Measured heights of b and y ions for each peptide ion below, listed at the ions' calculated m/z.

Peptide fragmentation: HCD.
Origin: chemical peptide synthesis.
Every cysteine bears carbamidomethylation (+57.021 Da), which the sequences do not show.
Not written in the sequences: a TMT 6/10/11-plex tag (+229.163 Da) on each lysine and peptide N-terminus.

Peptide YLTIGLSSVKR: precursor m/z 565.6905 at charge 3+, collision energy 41
(175.119, 100.0) (y1)
(393.234, 69.1) (b1)
(488.311, 11.7) (y7^2)
(506.318, 44.7) (b2)
(544.853, 17.0) (y8^2)
(595.377, 31.9) (y9^2)
(607.365, 92.5) (b3)
(651.919, 54.2) (y10^2)
(718.477, 10.6) (y4)
(720.449, 23.4) (b4)
(760.976, 25.5) (b10^2)
(777.471, 86.2) (b5)
(805.509, 17.0) (y5)
(890.555, 11.7) (b6)
(918.593, 9.6) (y6)
(975.615, 66.0) (y7)
(977.587, 9.6) (b7)
(1088.699, 18.1) (y8)
(1189.747, 23.4) (y9)

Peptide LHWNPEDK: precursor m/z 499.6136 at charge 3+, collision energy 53
(240.660, 5.0) (b2^2)
(333.700, 2.0) (b3^2)
(343.254, 100.0) (b1)
(376.276, 27.0) (y1)
(480.313, 28.0) (b2)
(491.303, 9.0) (y2)
(620.345, 7.0) (y3)
(717.398, 3.0) (y4)

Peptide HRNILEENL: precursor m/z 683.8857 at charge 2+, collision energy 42
(132.102, 10.0) (y1)
(246.145, 9.0) (y2)
(375.732, 42.0) (b4^2)
(432.274, 50.0) (b5^2)
(496.796, 100.0) (b6^2)
(523.330, 10.0) (b2)
(561.317, 52.0) (b7^2)
(618.338, 33.0) (b8^2)
(637.373, 13.0) (b3)
(750.457, 14.0) (b4)
(863.541, 11.0) (b5)
(992.584, 18.0) (b6)
(1000.542, 4.0) (y8)
(1121.626, 9.0) (b7)
(1235.669, 3.0) (b8)

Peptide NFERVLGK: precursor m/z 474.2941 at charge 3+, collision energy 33
(273.694, 5.0) (y3^2)
(344.213, 16.0) (b1)
(376.276, 14.0) (y1)
(388.716, 64.0) (b4^2)
(401.279, 43.0) (y5^2)
(433.297, 100.0) (y2)
(438.250, 6.0) (b5^2)
(465.800, 5.0) (y6^2)
(491.282, 28.0) (b2)
(494.793, 5.0) (b6^2)
(523.303, 3.0) (b7^2)
(539.335, 15.0) (y7^2)
(546.381, 54.0) (y3)
(620.324, 25.0) (b3)
(645.450, 24.0) (y4)

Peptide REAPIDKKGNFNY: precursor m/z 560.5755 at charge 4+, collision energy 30
(182.081, 12.0) (y1)
(193.639, 6.0) (b1^2)
(258.161, 21.0) (b2^2)
(293.679, 19.0) (b3^2)
(296.124, 5.0) (y2)
(342.206, 3.0) (b4^2)
(398.748, 3.0) (b5^2)
(423.596, 3.0) (b7^3)
(456.261, 43.0) (b6^2)
(515.314, 100.0) (b2)
(542.682, 4.0) (b8^3)
(561.689, 2.0) (b9^3)
(599.703, 8.0) (b10^3)
(648.726, 5.0) (b11^3)
(664.890, 11.0) (y7^2)
(686.740, 14.0) (b12^3)
(722.403, 4.0) (y8^2)
(827.472, 7.0) (y10^2)
(862.990, 4.0) (y11^2)

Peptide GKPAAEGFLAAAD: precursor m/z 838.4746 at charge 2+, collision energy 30
(205.082, 3.0) (y2)
(276.119, 2.0) (y3)
(347.156, 1.0) (y4)
(460.240, 1.0) (y5)
(506.813, 8.0) (b6^2)
(535.324, 7.0) (b7^2)
(608.858, 42.0) (b8^2)
(644.450, 5.0) (b2)
(665.400, 68.0) (b9^2)
(700.919, 100.0) (b10^2)
(736.437, 75.0) (b11^2)
(771.956, 29.0) (b12^2)
(812.539, 1.0) (b4)
(883.577, 2.0) (b5)
(1012.619, 3.0) (b6)
(1069.641, 2.0) (b7)
(1216.709, 4.0) (b8)
(1329.793, 2.0) (b9)
(1400.830, 1.0) (b10)